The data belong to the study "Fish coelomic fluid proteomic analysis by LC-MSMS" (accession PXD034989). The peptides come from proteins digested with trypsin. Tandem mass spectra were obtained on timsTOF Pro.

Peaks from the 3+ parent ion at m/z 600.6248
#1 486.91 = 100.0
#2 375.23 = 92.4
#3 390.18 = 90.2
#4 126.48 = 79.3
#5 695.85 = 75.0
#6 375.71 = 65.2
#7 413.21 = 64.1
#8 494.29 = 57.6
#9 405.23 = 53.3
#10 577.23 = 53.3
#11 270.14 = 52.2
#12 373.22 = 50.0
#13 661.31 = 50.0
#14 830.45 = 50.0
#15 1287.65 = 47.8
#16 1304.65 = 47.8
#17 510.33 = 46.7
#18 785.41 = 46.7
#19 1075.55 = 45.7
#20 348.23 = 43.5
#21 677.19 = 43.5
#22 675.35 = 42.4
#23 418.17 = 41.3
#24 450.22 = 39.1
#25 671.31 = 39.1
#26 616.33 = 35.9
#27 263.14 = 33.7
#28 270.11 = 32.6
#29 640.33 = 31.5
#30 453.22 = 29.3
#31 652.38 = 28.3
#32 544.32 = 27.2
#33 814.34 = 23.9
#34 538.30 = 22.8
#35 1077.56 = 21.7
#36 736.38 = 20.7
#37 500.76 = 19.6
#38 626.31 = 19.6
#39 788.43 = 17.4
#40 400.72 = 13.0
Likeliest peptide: VYM(+15.99)SDLESALHYSLR
Posterior probability: 99%
Mods: oxidation on M3 | Formula: C79H122N20O26S | Calculated mass: 1798.8560 Da | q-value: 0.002 | Neutral mass: 1798.853 Da
Annotated peaks: [(263.14, "b2"), (375.23, "y3"), (538.30, "y4"), (661.31, "b6-CH4SO"), (675.35, "y5"), (695.85, "y12++"), (788.43, "y6"), (1075.55, "y9")]